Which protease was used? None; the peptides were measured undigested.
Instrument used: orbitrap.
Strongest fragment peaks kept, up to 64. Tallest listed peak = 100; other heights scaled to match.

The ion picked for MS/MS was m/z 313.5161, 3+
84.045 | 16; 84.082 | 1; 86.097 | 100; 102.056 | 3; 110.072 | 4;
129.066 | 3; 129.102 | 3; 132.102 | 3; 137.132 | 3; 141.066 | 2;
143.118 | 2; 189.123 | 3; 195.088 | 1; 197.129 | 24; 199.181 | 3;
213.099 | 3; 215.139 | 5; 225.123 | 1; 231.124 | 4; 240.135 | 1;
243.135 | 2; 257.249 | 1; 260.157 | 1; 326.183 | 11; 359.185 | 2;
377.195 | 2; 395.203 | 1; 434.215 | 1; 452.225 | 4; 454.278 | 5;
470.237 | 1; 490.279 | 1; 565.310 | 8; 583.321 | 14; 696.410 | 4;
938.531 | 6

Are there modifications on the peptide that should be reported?
Modifications to report: none.

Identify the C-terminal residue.
Leucine or isoleucine, i.e. L/I.

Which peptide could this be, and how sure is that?
#1 ELLEKHGL [99%]

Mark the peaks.
immonium L/I (86.10); immonium E-H2O (84.05); y5+ (583.32); y3+ (326.18); y5-H2O+ (565.31); precursor+ (938.53); y4+ (454.28); a2+ (215.14); int(EKHG) (452.23); immonium H (110.07); y6+ (696.41); a1+ (102.06); y1+ (132.10); y2+ (189.12); b2+ (243.14); int(EKH-H2O) (377.20); int(EKH) (395.20); b2-H2O+ (225.12); int(HG) (195.09); immonium K-NH3 (84.08)

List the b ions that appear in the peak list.
b2.

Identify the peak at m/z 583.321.
The m/z 583.321 peak is y5+, meaning the last 5 residues (EKHGL), charge 1+.

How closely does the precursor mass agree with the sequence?
theoretical_mz=313.5150; error=+3.4 ppm.

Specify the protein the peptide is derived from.
NBAS subunit of NRZ tethering complex (NBAS, A2RRP1), residues 1048 to 1055.